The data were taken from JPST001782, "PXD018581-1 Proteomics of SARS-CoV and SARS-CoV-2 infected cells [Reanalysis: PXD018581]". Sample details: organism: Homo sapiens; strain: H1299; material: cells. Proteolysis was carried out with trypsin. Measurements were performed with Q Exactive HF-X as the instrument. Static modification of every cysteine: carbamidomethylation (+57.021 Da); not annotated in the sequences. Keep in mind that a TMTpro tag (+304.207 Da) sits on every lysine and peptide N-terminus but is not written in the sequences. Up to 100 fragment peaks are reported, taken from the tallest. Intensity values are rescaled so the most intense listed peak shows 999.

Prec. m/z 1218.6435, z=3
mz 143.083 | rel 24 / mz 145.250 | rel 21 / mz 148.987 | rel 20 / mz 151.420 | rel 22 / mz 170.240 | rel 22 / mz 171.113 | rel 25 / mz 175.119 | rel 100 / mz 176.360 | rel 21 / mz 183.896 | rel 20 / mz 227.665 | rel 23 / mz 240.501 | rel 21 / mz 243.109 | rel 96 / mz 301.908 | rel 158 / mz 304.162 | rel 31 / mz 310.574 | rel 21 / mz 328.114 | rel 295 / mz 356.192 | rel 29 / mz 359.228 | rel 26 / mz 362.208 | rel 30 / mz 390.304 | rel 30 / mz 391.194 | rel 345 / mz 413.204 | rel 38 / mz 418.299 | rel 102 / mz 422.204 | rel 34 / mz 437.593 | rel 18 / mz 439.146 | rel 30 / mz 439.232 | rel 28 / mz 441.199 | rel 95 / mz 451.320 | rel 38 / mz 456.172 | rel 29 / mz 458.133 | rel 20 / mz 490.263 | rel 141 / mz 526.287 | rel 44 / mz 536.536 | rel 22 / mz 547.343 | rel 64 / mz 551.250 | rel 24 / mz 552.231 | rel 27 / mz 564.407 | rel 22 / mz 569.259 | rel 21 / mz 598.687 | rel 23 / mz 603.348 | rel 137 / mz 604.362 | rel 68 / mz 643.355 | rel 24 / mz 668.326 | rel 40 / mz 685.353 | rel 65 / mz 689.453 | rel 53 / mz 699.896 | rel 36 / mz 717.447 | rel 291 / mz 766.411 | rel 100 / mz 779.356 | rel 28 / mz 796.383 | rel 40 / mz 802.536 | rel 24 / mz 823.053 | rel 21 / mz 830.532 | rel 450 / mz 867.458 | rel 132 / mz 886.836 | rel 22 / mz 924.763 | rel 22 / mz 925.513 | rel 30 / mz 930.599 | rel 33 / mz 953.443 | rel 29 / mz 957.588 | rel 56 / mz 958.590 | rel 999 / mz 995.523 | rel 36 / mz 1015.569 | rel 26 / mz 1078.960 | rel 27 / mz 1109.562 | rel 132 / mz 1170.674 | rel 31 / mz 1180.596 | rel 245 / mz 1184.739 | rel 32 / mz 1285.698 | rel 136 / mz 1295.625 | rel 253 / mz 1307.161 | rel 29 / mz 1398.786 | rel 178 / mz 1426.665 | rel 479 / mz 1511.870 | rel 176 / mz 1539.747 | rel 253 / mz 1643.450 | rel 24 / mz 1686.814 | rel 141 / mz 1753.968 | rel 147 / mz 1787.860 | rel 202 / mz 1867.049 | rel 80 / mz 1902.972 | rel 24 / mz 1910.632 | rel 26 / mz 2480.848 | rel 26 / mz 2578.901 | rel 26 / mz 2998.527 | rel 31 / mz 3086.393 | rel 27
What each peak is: 175.12 [y1] | 304.16 [y2] | 391.19 [y3] | 490.26 [y4] | 603.35 [y5] | 766.41 [y6] | 867.46 [y7] | 995.52 [y8] | 1109.56 [y9] | 1180.60 [y10] | 1295.63 [y11] | 1426.67 [y12] | 1539.75 [y13] | 1686.81 [y14] | 1787.86 [y15] | 418.30 [b1] | 547.34 [b2] | 604.36 [b3] | 717.45 [b4] | 830.53 [b5] | 958.59 [b6] | 1170.67 [b8] | 1285.70 [b9] | 1398.79 [b10] | 1511.87 [b11] | 1753.97 [b13] | 1867.05 [b14] | 390.30 [a1] | 689.45 [a4] | 802.54 [a5] | 930.60 [a6] | 171.11 [int(GL)] | 243.11 [int(NQ)] | 328.11 [int(PDD)] | 356.19 [int(INQ)] | 362.21 [int(LTF)] | 441.20 [int(PDDL)] | 456.17 [int(QPDD)] | 668.33 [int(PDDLIN)]
Best candidate: LEGLIQPDDLINQLTFIMDANQTYLVSER (confidence 99%)
Modified residues: only the fixed ones | Backbone bonds with an ion: 26 of 28